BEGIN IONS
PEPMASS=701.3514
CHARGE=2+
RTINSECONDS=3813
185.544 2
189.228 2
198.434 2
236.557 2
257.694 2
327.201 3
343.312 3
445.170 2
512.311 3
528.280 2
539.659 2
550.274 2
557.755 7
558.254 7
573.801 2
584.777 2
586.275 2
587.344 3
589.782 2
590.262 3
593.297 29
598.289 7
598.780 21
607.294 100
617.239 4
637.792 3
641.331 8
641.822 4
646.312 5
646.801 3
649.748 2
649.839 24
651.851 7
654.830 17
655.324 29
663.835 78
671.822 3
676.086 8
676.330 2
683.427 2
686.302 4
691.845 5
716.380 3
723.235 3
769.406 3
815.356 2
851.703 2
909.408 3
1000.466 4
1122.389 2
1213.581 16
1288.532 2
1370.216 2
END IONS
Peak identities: 587.344 [y6]; 716.380 [y7 +E]; 445.170 [b4]; 558.254 [b5 +L]; 686.302 [b6 +Q]; 815.356 [b7 +E]; 1000.466 [b9 +GK]; 557.755 [b10++ +N]; 1213.581 [b11 +V]; 607.294 [b11++]; 663.835 [b12++ +I]; 598.289 [b11-H2O++]; 598.780 [b11-NH3++]; 654.830 [b12-H2O++]; 655.324 [b12-NH3++]; 327.201 [NVI internal]
Interpretation: SDNQLQEGKNVIG (firm)
Modifications: none
Theoretical neutral mass: 1400.6896 Da
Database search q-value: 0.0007
Protein: Transgelin-2 (TAGLN2, P37802)
Protein positions: 163-175
Organism: Homo sapiens
Measured neutral mass: 1400.688 Da

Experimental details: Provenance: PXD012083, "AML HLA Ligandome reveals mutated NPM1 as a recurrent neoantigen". Material from Homo sapiens was analysed. Recorded for this sample: material: peripheral blood mononuclear cells; clinical group: acute myeloid leukemia; extract: HLA-bound peptides (immunoprecipitation). Note that the peptides were measured with no protease digestion. The method of fragmentation was CID.